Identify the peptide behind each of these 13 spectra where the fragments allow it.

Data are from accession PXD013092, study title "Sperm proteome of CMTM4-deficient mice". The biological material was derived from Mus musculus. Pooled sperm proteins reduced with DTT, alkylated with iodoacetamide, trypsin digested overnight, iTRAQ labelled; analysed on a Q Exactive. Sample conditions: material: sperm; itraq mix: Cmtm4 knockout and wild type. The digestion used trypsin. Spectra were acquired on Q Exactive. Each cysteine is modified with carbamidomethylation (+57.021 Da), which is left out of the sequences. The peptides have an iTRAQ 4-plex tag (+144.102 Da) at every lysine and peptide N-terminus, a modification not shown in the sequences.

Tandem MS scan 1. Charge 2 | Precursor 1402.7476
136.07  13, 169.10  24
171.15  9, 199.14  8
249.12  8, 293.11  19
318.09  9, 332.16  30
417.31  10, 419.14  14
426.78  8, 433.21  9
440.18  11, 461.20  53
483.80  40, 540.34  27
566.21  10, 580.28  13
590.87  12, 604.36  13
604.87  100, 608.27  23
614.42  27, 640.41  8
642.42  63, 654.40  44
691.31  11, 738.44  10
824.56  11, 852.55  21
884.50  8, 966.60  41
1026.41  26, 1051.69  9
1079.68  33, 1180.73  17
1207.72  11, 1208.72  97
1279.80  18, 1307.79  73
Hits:
1. KGPAPLNLEVPAYEFTSDDVVVVG | 90%
Elemental formula: C123[13C]6H202N28[15N]2O39
Peak assignments:
- immonium Y, 136.07
- int SDD, 318.09
- int PAY, 332.16
- b1, 417.31
- int TSDD, 419.14
- int YEF, 440.18
- int PAYE, 461.20
- int PAYEF, 608.27
- a4, 614.42
- b4, 642.42
- b12²⁺, 738.44
- a6, 824.56
- b6, 852.55
- b14²⁺, 884.50
- b7, 966.60
- a8, 1051.69
- b8, 1079.68
- a9, 1180.73
- b9, 1208.72
- a10, 1279.80
- b10, 1307.79

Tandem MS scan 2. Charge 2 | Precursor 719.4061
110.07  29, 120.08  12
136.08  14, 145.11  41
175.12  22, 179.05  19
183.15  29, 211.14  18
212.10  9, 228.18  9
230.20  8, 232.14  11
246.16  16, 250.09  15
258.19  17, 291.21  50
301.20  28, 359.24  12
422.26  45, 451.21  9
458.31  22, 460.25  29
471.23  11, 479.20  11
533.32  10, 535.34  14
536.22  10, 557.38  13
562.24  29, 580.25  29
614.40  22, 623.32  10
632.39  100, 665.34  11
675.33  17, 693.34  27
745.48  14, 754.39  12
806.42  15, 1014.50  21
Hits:
1. SSCTIIPLMK | 99%
Elemental formula: C57[13C]6H112N14[15N]2O17S2
Peak assignments:
- tag ion, 145.11
- int IP-CO, 183.15
- int IP, 211.14
- b1, 232.14
- y1, 291.21
- y2, 422.26
- a3, 451.21
- b3, 479.20
- y3, 535.34
- b4-H2O, 562.24
- b4, 580.25
- y4, 632.39
- a5, 665.34
- b5-H2O, 675.33
- b5, 693.34
- y5, 745.48
- b6, 806.42

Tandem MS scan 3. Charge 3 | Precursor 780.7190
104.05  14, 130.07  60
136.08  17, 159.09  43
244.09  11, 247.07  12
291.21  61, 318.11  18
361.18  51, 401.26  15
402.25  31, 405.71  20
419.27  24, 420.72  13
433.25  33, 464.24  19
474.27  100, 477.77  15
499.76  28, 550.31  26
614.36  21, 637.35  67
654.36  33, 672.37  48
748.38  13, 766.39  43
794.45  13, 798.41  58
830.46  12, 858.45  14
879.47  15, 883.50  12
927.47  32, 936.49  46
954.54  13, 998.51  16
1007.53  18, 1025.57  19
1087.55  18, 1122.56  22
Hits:
1. TDLPTWSAAMDAGLESMQK | 99%
Elemental formula: C95[13C]6H162N24[15N]2O33S2
Peak assignments:
- immonium M, 104.05
- immonium W, 159.09
- int DAG, 244.09
- int MD, 247.07
- y1, 291.21
- int AMD, 318.11
- b2, 361.18
- y2-H2O, 401.26
- y2-NH3, 402.25
- y2, 419.27
- b3, 474.27
- y3, 550.31
- y4, 637.35
- b5-H2O, 654.36
- b5, 672.37
- y5-H2O, 748.38
- y5, 766.39
- a6, 830.46
- b6, 858.45
- y6, 879.47
- b7-H2O, 927.47
- y7, 936.49
- b8-H2O, 998.51
- y8, 1007.53
- b9, 1087.55
- y9, 1122.56

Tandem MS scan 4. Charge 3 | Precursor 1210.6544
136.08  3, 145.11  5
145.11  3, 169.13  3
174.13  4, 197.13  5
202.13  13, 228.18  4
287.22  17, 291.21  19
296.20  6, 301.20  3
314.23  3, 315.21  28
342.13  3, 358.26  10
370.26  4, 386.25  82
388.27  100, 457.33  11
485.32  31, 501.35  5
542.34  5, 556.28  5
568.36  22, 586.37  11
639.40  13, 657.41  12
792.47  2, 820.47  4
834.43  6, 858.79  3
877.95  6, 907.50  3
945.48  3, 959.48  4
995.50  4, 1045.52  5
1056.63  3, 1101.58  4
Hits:
1. GIAVTAYSPLGSPDRPYAKPEDPVVMEIPK | 90%
Elemental formula: C157[13C]9H265N38[15N]3O47S
Peak assignments:
- immonium Y, 136.08
- int PV-CO, 169.13
- a1, 174.13
- int PV, 197.13
- b1, 202.13
- a2, 287.22
- y1, 291.21
- int PVV, 296.20
- b2, 315.21
- int PED, 342.13
- a3, 358.26
- y2-H2O, 370.26
- b3, 386.25
- y2, 388.27
- a4, 457.33
- b4, 485.32
- y3, 501.35
- int PVVME, 556.28
- b5-H2O, 568.36
- b5, 586.37
- b6-H2O, 639.40
- b6, 657.41
- a7, 792.47
- b7, 820.47
- b8, 907.50
- y8, 1056.63

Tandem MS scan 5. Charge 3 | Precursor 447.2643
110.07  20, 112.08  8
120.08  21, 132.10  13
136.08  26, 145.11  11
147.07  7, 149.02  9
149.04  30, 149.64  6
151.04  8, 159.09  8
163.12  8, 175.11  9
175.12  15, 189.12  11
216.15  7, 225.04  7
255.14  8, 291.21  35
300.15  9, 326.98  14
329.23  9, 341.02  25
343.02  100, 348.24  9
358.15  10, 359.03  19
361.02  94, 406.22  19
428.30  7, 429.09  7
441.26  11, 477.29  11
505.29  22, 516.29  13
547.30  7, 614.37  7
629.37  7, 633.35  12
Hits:
1. ALVEGPLNNLR | 90%
Elemental formula: C56[13C]3H102N17[15N]O17
Peak assignments:
- tag ion, 145.11
- y1, 175.12
- b1, 216.15
- b2, 329.23
- b3, 428.30
- prec-H2O³⁺, 441.26
- y4, 516.29
- b5, 614.37
- y5, 629.37

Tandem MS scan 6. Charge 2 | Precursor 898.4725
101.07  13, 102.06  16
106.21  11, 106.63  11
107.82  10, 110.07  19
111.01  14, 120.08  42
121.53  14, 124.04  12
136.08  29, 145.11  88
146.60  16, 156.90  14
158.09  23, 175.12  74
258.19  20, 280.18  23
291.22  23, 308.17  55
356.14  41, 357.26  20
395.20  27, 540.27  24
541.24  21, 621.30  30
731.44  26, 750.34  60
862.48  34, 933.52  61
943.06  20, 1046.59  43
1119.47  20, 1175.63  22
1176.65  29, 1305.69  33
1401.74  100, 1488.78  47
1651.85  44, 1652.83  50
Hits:
1. YSPEEIAMATVTALR | 99%
Elemental formula: C76[13C]3H130N19[15N]O25S
Peak assignments:
- immonium E, 102.06
- immonium Y, 136.08
- tag ion, 145.11
- y1-NH3, 158.09
- y1, 175.12
- a1, 280.18
- b1, 308.17
- int PEE, 356.14
- b2, 395.20
- int PEEIA, 540.27
- b4, 621.30
- y7, 731.44
- b5, 750.34
- y8, 862.48
- y9, 933.52
- y10, 1046.59
- y13, 1401.74
- y14, 1488.78

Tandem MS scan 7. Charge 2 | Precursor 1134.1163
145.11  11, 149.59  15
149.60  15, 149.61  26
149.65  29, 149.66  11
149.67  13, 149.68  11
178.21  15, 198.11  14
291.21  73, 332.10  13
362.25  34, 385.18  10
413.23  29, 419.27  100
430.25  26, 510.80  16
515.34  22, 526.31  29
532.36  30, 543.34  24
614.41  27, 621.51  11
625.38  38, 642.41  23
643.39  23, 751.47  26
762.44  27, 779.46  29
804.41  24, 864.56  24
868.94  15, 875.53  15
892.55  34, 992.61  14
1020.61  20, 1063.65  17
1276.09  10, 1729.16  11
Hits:
1. REIVHIQAGQCGNQIGAK | 50%
2. REIVHLQAGQCGNQIGAK | 50%
Peak assignments (first sequence):
- tag ion, 145.11
- y1, 291.21
- int CGN, 332.10
- y2, 362.25
- int QAGQ, 385.18
- b2-NH3, 413.23
- y3, 419.27
- b2, 430.25
- a3, 515.34
- b3-NH3, 526.31
- y4, 532.36
- b3, 543.34
- a4, 614.41
- b4-NH3, 625.38
- b4, 642.41
- y5-NH3, 643.39
- a5, 751.47
- b5-NH3, 762.44
- b5, 779.46
- b13²⁺, 804.41
- a6, 864.56
- b6-NH3, 875.53
- b6, 892.55
- a7, 992.61
- b7, 1020.61

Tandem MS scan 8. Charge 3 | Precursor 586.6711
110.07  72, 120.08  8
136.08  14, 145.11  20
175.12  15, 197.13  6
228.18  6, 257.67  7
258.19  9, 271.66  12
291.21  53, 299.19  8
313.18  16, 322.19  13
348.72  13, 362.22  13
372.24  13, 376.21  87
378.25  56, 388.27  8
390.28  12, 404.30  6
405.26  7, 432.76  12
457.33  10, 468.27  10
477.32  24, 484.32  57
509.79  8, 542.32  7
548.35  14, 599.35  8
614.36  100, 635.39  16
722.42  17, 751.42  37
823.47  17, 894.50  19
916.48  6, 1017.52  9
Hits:
1. LNLEHIATSSAVSK | 99%
Elemental formula: C71[13C]6H132N20[15N]2O24
Peak assignments:
- immonium H, 110.07
- tag ion, 145.11
- b1, 258.19
- y1, 291.21
- int HIA, 322.19
- b2, 372.24
- b5²⁺, 376.21
- y2, 378.25
- b6²⁺, 432.76
- a3, 457.33
- b7²⁺, 468.27
- y3, 477.32
- b8-H2O²⁺, 509.79
- y4, 548.35
- b4, 614.36
- y5, 635.39
- y6, 722.42
- b5, 751.42
- y7, 823.47
- y8, 894.50

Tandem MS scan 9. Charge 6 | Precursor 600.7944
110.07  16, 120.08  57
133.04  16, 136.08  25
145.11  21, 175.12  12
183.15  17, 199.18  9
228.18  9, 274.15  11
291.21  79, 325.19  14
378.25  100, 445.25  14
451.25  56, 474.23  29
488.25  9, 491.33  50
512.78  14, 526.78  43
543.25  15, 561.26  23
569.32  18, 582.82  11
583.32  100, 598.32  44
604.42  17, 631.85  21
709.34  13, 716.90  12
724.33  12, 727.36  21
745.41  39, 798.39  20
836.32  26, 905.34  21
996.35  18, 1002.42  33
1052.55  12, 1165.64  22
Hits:
1. EAESCDCLQGFQLTHSLGGGTGSGMGTLLISK | 90%
Elemental formula: C145[13C]6H247N41[15N]2O52S3
Peak assignments:
- immonium H, 110.07
- immonium F, 120.08
- immonium C(cam), 133.04
- tag ion, 145.11
- b1, 274.15
- y1, 291.21
- y2, 378.25
- b3, 474.23
- y3, 491.33
- b4-H2O, 543.25
- b4, 561.26
- y4, 604.42
- b6, 836.32
- b7, 996.35

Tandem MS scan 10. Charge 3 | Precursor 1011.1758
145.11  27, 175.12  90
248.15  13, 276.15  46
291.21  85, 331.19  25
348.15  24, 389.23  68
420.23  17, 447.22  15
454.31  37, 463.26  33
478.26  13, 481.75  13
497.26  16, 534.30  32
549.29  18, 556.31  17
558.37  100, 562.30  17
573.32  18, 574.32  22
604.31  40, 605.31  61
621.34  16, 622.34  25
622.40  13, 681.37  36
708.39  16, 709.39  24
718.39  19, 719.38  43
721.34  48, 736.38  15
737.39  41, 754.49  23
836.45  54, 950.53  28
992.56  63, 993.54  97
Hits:
1. TNHIGHTGYLNTVTVSPDGSLCASGGK | 60%
Peak assignments:
- tag ion, 145.11
- y1, 291.21
- b8²⁺, 481.75
- b3, 497.26
- y7, 836.45

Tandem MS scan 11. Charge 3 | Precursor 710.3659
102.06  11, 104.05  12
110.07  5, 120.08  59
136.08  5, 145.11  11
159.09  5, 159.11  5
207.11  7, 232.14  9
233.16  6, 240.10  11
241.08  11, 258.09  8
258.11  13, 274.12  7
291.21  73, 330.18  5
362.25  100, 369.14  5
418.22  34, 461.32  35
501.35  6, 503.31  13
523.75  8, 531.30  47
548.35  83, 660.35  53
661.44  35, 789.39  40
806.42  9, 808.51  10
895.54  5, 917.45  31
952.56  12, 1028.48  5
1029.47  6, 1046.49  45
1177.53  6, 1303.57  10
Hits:
1. SWIEEQEMGSFLSVAK | 99%
Elemental formula: C90[13C]6H149N21[15N]2O29S
Peak assignments:
- immonium E, 102.06
- immonium M, 104.05
- immonium F, 120.08
- tag ion, 145.11
- immonium W, 159.09
- b1, 232.14
- int EQ-H2O, 240.10
- int EQ, 258.11
- y1, 291.21
- y2, 362.25
- b2, 418.22
- y3, 461.32
- a3, 503.31
- b3, 531.30
- y4, 548.35
- b4, 660.35
- y5, 661.44
- b5, 789.39
- y6, 808.51
- y7, 895.54
- b6, 917.45
- y8, 952.56
- b7-H2O, 1028.48
- b7-NH3, 1029.47
- b7, 1046.49
- b8, 1177.53
- b10-H2O, 1303.57

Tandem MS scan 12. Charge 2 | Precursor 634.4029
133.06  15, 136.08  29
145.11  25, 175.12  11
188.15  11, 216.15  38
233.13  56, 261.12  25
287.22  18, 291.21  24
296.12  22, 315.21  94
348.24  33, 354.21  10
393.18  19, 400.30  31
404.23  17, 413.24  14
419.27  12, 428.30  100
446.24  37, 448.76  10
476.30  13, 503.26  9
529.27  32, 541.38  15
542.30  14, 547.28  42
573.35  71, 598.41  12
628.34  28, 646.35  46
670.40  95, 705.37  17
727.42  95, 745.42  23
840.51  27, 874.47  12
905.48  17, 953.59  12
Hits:
1. AVLLGPPGAGK | 99%
Elemental formula: C53[13C]6H102N14[15N]2O14
Peak assignments:
- tag ion, 145.11
- a1, 188.15
- b1, 216.15
- a2, 287.22
- y1, 291.21
- b2, 315.21
- y2, 348.24
- a3, 400.30
- y3, 419.27
- b3, 428.30
- y4, 476.30
- b4, 541.38
- y5, 573.35
- b5, 598.41
- y6, 670.40
- y7, 727.42
- y8, 840.51
- y9, 953.59

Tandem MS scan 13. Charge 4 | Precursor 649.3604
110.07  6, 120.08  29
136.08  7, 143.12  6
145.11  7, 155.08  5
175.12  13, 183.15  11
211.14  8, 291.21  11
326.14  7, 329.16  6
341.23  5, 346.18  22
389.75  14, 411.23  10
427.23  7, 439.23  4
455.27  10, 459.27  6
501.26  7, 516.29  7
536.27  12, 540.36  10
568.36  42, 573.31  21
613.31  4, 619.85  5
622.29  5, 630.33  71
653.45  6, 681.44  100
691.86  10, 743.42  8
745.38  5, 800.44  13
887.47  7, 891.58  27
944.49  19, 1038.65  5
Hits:
1. PVGGLLPLFSSPGGGGLGSGLGGGLGGGR | 99%
Elemental formula: C112[13C]3H188N33[15N]O34
Peak assignments:
- immonium F, 120.08
- tag ion, 145.11
- int PG, 155.08
- y1, 175.12
- int LP-CO, 183.15
- int LP, 211.14
- int PGGGG, 326.14
- y4-NH3, 329.16
- b2, 341.23
- y4, 346.18
- int PGGGGL, 439.23
- b4, 455.27
- y5, 459.27
- y6, 516.29
- a5, 540.36
- b5, 568.36
- y7, 573.31
- y8-NH3, 613.31
- y8, 630.33
- a6, 653.45
- b6, 681.44
- y18²⁺, 691.86
- y9, 743.42
- y10, 800.44
- y11, 887.47
- b8, 891.58
- y12, 944.49
- b9, 1038.65